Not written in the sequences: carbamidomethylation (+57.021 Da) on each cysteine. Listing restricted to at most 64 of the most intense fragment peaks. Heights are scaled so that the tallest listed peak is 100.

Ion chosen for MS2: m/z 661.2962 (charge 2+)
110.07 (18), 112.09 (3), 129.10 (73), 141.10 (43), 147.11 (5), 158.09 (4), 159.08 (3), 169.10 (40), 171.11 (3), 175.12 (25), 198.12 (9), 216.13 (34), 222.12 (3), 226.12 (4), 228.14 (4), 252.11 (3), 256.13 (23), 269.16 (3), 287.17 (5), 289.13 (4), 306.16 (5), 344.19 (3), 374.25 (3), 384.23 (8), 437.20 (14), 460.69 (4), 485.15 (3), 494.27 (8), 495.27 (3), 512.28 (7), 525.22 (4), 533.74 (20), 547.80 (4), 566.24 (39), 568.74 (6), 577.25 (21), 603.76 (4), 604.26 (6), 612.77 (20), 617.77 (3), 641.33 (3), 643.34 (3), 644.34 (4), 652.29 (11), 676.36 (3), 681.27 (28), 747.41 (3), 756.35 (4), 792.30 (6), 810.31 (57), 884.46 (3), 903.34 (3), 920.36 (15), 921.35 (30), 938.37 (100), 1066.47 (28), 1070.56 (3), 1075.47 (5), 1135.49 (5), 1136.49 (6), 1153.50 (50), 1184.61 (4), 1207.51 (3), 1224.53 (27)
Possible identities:
* PASKQEDEMMR 99%
Modifications: none | Molecular formula: C52H88N16O20S2 | Calculated mass: 1320.5802 Da | Intensity explained: 82% | Bonds covered: 10 of 10 | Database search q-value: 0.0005 | Neutral mass: 1320.578 Da | Residues the ladder does not order: none
Matched peaks: 112.09 (R-17 immonium), 141.10 (a2), 158.09 (y1-17), 159.08 (int. AS), 169.10 (b2), 175.12 (y1), 198.12 (int. SK-18), 216.13 (int. SK), 228.14 (a3), 256.13 (b3), 269.16 (int. ASK-18), 287.17 (int. ASK), 289.13 (y2-17), 306.16 (y2), 344.19 (int. SKQ), 384.23 (b4), 437.20 (y3), 460.69 (y7-18^2), 494.27 (b5-18), 512.28 (b5), 525.22 (y8-17^2), 533.74 (y8^2), 566.24 (y4), 568.74 (y9-17^2), 577.25 (y9^2), 603.76 (y10-18^2), 604.26 (y10-17^2), 612.77 (y10^2), 652.29 (p-18^2), 681.27 (y5), 756.35 (b7), 792.30 (y6-18), 810.31 (y6), 920.36 (y7-18), 921.35 (y7-17), 938.37 (y7), 1066.47 (y8), 1135.49 (y9-18), 1136.49 (y9-18+i), 1153.50 (y9), 1207.51 (y10-17), 1224.53 (y10)

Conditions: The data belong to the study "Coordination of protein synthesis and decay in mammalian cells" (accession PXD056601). Taxonomy: Mus musculus. Enzyme: trypsin. Mass spectrometer: Orbitrap Exploris 480. Fragmentation method: HCD.